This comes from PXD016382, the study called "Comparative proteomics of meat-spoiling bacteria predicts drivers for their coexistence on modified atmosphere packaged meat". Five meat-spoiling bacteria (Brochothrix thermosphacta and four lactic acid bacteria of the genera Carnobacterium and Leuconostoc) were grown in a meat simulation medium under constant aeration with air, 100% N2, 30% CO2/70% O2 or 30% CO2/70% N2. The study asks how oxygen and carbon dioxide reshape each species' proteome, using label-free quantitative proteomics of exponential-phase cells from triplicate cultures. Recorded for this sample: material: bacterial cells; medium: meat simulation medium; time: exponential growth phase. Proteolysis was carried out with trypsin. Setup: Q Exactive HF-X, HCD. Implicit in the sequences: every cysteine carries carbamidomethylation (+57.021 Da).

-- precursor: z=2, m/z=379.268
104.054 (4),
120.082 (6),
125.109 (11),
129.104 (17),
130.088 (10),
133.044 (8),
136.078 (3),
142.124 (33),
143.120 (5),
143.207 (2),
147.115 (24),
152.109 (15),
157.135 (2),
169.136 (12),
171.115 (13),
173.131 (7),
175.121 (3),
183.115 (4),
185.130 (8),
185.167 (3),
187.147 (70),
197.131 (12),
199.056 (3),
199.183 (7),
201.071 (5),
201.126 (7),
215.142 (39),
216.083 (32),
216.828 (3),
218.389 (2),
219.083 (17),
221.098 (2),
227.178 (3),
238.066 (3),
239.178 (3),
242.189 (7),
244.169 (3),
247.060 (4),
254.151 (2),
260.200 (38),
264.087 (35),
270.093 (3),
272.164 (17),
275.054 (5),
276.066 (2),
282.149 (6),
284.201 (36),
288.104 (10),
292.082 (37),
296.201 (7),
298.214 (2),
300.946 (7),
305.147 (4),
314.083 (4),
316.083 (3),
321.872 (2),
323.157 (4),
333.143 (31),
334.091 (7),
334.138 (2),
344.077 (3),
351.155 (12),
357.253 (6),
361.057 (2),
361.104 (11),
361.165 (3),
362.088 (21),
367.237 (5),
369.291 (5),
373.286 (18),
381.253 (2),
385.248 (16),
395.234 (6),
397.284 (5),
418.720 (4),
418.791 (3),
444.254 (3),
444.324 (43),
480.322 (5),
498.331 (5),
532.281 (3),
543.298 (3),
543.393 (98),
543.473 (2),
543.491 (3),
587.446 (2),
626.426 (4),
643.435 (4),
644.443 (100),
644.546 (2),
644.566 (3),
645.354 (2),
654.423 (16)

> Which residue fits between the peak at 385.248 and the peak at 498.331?
That is a gap of 113.083, so it matches leucine or isoleucine (L/I) (residue mass 113.084).

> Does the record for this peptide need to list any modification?
The answer is no.

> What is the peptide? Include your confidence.
LTVALLK (confidence 99%)

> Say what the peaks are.
y(6) 644.443
y(5) 543.393
a(2) 187.147
y(4) 444.324
b(2) 215.142
y(2) 260.200
int(VAL) 284.201
y(1) 147.115
y(3) 373.286
int(TVA) 272.164
y(1)-H2O 129.104
b(4) 385.248
int(VA) 171.115
b(2)-H2O 197.131
y(1)-NH3 130.088
int(AL) 185.130
int(LL-CO) 199.183
y(2)-H2O 242.189
b(3)-H2O 296.201
int(TV) 201.126
int(TV-CO) 173.131
a(4) 357.253
int(VALL) 397.284
int(VA-CO) 143.120
b(5)-H2O 480.322
b(5) 498.331
b(4)-H2O 367.237
int(TV-H2O) 183.115
y(6)-H2O 626.426
int(LL) 227.178
int(ALL) 298.214
int(AL-CO) 157.135
int(TVA-H2O) 254.151

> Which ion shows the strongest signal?
That peak, m/z 644.443, is y(6): the last 6 residues (TVALLK), charge 1+.

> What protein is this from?
Peptidoglycan binding-like domain-containing protein (BN424_mp0034, A0A1Z5AWZ8, Carnobacterium maltaromaticum), residues 57 to 63.

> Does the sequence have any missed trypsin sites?
None.

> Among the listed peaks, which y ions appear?
y1, y2, y3, y4, y5 and y6.